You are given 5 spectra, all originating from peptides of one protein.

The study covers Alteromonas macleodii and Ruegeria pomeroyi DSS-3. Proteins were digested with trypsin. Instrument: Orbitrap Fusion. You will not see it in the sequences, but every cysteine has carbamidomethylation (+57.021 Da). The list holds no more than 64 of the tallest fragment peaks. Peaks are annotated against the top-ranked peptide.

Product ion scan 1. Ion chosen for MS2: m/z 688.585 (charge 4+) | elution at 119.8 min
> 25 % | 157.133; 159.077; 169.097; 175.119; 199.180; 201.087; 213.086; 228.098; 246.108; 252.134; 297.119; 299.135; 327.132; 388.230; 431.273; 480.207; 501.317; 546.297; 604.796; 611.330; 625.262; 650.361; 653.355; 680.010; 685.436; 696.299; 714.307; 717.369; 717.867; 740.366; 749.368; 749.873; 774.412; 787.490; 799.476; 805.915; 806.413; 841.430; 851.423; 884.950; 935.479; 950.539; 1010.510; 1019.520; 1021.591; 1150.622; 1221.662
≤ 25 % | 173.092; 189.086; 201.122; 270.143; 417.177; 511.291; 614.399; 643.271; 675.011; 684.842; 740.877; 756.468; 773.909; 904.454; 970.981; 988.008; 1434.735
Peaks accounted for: y1 +R (175.119) | y3 +QK (431.273) | y4 +D (546.297) | y6 +LK (787.490) | y7 +Y (950.539) | y8 +A (1021.591) | y8 2+ (511.291) | y9 +E (1150.622) | y10 +A (1221.662) | y10 2+ (611.330) | y11 2+ +M[+15.9949] (684.842) | y12 2+ +E (749.368) | y13 2+ +I (805.915) | y14 2+ +A (841.430) | y15 2+ +S (884.950) | y16 2+ +T (935.479) | y17 2+ +A (970.981) | y18 2+ +P (1019.520) | y18 3+ (680.010) | b2 +TG (159.077) | b3 +S (246.108) | b5 +AY (480.207) | b6 +Y (643.271) | b7 +A (714.307) | y12-CH4SO 2+ (717.369) | y12-H2O 2+ (740.366) | y13-CH4SO 2+ (773.909) | y18-H2O 2+ (1010.510) | b3-H2O (228.098) | b4-H2O (299.135) | b6-H2O (625.262) | b7-H2O (696.299) | int. AP (169.097) | int. AT (173.092) | int. TS (189.086) | int. AE (201.087) | int. PAT-H2O (252.134) | int. PAT (270.143) | int. YY (327.132) | y12-CH4SO 2+ 13C (717.867) | y12 2+ 13C (749.873) | y13 2+ 13C (806.413)
Putative IDs:
#1 TGSAYYAPATSAIEM[+15.9949]AEAYLKDQKR, probability 99%

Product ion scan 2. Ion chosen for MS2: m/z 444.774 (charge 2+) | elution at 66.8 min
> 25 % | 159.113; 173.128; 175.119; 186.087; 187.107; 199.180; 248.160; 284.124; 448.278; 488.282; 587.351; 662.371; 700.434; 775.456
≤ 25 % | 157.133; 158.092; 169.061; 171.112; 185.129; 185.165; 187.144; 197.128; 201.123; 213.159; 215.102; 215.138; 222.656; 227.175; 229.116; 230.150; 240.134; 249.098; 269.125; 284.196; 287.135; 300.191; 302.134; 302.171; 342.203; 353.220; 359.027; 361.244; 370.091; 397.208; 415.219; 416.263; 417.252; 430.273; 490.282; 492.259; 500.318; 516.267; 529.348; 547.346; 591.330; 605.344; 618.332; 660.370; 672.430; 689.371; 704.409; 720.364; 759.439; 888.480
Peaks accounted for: y2 +TK (248.160) | y3 +L (361.244) | y4 +S (448.278) | y5 +V (547.346) | y6 +D (662.371) | y7 +I (775.456) | b2 +II (227.175) | b3 +D (342.203) | y2-H2O (230.150) | a2 (199.180) | int. DVS-H2O (284.124) | int. VSL (300.191) | int. DVS (302.134) | int. SLT (302.171) | int. IDVS (415.219)
Putative IDs:
#1 IIDVSLTK, probability 99%

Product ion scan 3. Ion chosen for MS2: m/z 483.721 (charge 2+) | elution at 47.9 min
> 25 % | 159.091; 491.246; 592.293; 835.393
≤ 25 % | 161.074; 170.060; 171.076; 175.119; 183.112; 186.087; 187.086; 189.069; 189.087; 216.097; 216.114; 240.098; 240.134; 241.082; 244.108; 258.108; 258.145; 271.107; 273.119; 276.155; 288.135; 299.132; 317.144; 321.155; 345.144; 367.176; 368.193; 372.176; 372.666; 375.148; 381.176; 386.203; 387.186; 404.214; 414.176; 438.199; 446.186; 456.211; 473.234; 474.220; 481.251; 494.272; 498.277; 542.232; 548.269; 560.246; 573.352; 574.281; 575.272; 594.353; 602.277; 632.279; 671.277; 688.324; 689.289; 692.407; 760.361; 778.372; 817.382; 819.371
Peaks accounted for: y2 +EK (276.155) | y3 +Q (404.214) | y4 +S (491.246) | y5 +T (592.293) | y6 +W (778.372) | y7 +G (835.393) | b2 +MG (189.069) | b3 +W (375.148) | y2-H2O (258.145) | y3-H2O (386.203) | y3-NH3 (387.186) | y4-H2O (473.234) | y4-NH3 (474.220) | y5-H2O (574.281) | y5-NH3 (575.272) | y5-NH3 2+ (288.135) | y6-H2O (760.361) | y6-NH3 2+ (381.176) | y7-H2O (817.382) | a2 (161.074) | int. TS-H2O (171.076) | int. TS (189.087) | int. SQ (216.097) | int. GW-CO (216.114) | int. QE-H2O (240.098) | int. GW (244.108) | int. QE (258.108) | int. TSQ-H2O (299.132) | int. TSQ (317.144) | int. TSQE (446.186) | immonium W (159.091)
Putative IDs:
#1 MGWTSQEK, probability 99%

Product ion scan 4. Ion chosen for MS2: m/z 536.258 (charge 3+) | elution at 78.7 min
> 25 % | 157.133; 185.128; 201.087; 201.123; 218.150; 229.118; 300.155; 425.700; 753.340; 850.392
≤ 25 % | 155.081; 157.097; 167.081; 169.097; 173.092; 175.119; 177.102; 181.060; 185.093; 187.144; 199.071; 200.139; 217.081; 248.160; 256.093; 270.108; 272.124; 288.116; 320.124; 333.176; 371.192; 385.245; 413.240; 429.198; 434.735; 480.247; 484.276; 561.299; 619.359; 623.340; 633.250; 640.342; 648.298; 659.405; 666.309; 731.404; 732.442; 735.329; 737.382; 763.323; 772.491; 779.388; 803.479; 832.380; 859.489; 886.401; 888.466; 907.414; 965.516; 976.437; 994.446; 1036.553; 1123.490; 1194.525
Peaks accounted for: y2 +AK (218.150) | y3 +D (333.176) | y4 +F (480.247) | y6 +EG (666.309) | y7 +S (753.340) | y8 +P (850.392) | y8 2+ (425.700) | y9 +G (907.414) | y10 +S (994.446) | y11 +E (1123.490) | y12 +A (1194.525) | b2 +AL (185.128) | b3 +D (300.155) | b4 +I (413.240) | b5 +A (484.276) | y2-H2O (200.139) | y2-NH3 (201.123) | y6-H2O (648.298) | y7-H2O (735.329) | y8-H2O (832.380) | y10-H2O (976.437) | a2 (157.133) | a4 (385.245) | int. GP (155.081) | int. PS-CO (157.097) | int. PS-H2O (167.081) | int. AE-CO (173.092) | int. PS (185.093) | int. ES-H2O (199.071) | int. AE (201.087) | int. ES (217.081) | int. LD (229.118) | int. AES-H2O (270.108) | int. AES (288.116) | int. GFD (320.124) | int. DIAE (429.198) | int. PSEGFD (633.250)
Putative IDs:
#1 ALDIAESGPSEGFDAK, probability 99%

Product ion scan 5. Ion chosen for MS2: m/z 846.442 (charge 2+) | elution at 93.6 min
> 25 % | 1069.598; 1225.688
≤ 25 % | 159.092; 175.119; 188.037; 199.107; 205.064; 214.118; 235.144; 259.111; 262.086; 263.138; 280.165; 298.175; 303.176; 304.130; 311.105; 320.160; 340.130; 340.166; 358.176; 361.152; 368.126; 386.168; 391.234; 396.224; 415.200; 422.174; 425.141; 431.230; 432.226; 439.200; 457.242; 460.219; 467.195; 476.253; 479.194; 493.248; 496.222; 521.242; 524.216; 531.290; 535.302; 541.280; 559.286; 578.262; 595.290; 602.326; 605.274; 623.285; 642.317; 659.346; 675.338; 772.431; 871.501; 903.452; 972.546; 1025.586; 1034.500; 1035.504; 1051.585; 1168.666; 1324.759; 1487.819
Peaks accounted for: y1 +R (175.119) | y5 (531.290) | y6 +A (602.326) | y7 +G (659.346) | y8 +I (772.431) | y9 +V (871.501) | y10 +T (972.546) | y11 +P (1069.598) | y11 2+ (535.302) | y12 +V (1168.666) | y13 +G (1225.688) | y14 +V (1324.759) | y15 +Y (1487.819) | b2 +GM[+15.9949] (205.064) | b3 +Y (368.126) | b4 +V (467.195) | b5 +G (524.216) | b6 +V (623.285) | y4-NH3 (457.242) | y7-NH3 (642.317) | y11-H2O (1051.585) | b3-CH4SO (304.130) | b5-CH4SO (460.219) | b6-CH4SO (559.286) | b6-H2O (605.274) | a3 (340.130) | a4 (439.200) | a5 (496.222) | a6 (595.290) | int. PT (199.107) | int. YV-CO (235.144) | int. YV (263.138) | int. VPT-H2O (280.165) | int. VPT (298.175) | int. M[+15.9949]Y (311.105) | int. YVG (320.160)
Putative IDs:
#1 GM[+15.9949]YVGVPTVIGAGGIER, probability 99%

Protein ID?
Malate dehydrogenase (mdh, Q5LXE1, Ruegeria pomeroyi).

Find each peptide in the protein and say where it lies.
ALDIAESGPSEGFDAK (44-59), MGWTSQEK (200-207), TGSAYYAPATSAIEMAEAYLKDQKR (228-252), GMYVGVPTVIGAGGIER (268-284), IIDVSLTK (285-292).

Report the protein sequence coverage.
Of the 320 residues in the protein, the peptides cover 74, or 23%.